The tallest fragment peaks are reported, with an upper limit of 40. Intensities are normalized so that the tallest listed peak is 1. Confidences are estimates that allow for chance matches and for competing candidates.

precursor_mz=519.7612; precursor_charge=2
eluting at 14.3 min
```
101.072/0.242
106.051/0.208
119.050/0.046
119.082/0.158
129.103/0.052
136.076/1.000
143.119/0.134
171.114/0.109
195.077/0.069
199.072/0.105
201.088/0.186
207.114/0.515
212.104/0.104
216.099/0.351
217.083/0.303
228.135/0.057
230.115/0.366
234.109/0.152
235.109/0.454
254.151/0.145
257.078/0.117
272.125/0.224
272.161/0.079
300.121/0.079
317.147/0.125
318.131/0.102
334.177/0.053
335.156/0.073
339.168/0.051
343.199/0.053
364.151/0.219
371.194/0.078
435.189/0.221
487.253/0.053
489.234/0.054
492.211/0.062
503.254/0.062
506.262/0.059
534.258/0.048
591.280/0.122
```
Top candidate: YAEAVGLTQS - 0.99
PTMs: none
Chemical formula: C45H71N11O17
Calculated monoisotopic mass: 1037.5029 Da
Precursor error: +4.7 ppm
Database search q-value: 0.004
Protein: Gas vesicle structural protein GvpA (gvpA, A0ACC7S0I8)
Position in protein: 57-66
Taxon: Dolichospermum flos-aquae
Neutral mass: 1037.508 Da
Stretches of unproven order: Y1-A2
What each peak is: y1 106.05, y2 234.11, y3 335.16, b2 235.11, b3 364.15, b4 435.19, b5 534.26, b6 591.28, y2-18 216.10, y2-17 217.08, y3-18 317.15, y3-17 318.13, y5-18 487.25, a2 207.11, a5 506.26, int AV-28 143.12, int AV 171.11, int AE 201.09, int TQ-18 212.10, int AVG 228.14, int TQ 230.12, int GLT-18 254.15, int AEA 272.13, int GLT 272.16, int LTQ 343.20, int AEAV 371.19, immonium Q 101.07, immonium Y 136.08

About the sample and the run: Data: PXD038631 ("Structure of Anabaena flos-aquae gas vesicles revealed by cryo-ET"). This one is from Dolichospermum flos-aquae 04-10. Sample details: material: purified gas vesicles; treatment: cross-linker DSSO. Protease used: trypsin. MS2 spectra: HCD, acquired on Q Exactive HF.